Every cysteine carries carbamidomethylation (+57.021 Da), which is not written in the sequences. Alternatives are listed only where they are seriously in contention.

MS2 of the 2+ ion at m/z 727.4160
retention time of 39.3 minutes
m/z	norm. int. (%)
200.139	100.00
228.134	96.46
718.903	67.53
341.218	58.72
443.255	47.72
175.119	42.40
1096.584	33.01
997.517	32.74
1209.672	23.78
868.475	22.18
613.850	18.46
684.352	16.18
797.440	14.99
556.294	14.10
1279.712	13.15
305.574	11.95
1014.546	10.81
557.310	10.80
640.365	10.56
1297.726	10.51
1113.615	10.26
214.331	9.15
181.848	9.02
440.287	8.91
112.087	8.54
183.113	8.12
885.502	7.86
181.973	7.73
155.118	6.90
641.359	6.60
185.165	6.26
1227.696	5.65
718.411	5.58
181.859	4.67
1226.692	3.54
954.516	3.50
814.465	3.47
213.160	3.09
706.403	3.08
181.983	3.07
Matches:
1. NIIVEALQNQRR (confident)
Theoretical neutral mass: 1452.8161 Da; Explained intensity: 88%; Species: Mus musculus; Measured neutral mass: 1452.817 Da; Peptide ends: one end was not made by the enzyme; Order taken from the database: N1-I2, L7-R11
Marked peaks: 112.087: imm(R-NH3) | 175.119: y(1) | 185.165: internal IV-CO | 200.139: a(2) | 213.160: internal IV | 228.134: b(2) | 341.218: b(3) | 440.287: b(4) | 443.255: y(7)++ | 556.294: y(4)-NH3 | 557.310: y(9)++ | 613.850: y(10)++ | 640.365: b(6) | 684.352: y(5)-NH3 | 718.411: prec-H2O++ | 718.903: prec-NH3++ | 797.440: y(6)-NH3 | 814.465: y(6) | 868.475: y(7)-NH3 | 885.502: y(7) | 997.517: y(8)-NH3 | 1014.546: y(8) | 1096.584: y(9)-NH3 | 1113.615: y(9) | 1209.672: y(10)-NH3 | 1226.692: y(10) | 1279.712: b(11)

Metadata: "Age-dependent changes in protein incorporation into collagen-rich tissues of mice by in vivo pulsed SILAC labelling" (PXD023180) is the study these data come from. The sample was obtained from Mus musculus. Conditions of this sample: treatment: pulsed SILAC heavy lysine diet. The proteins underwent trypsin digestion. The data were collected using HCD fragmentation.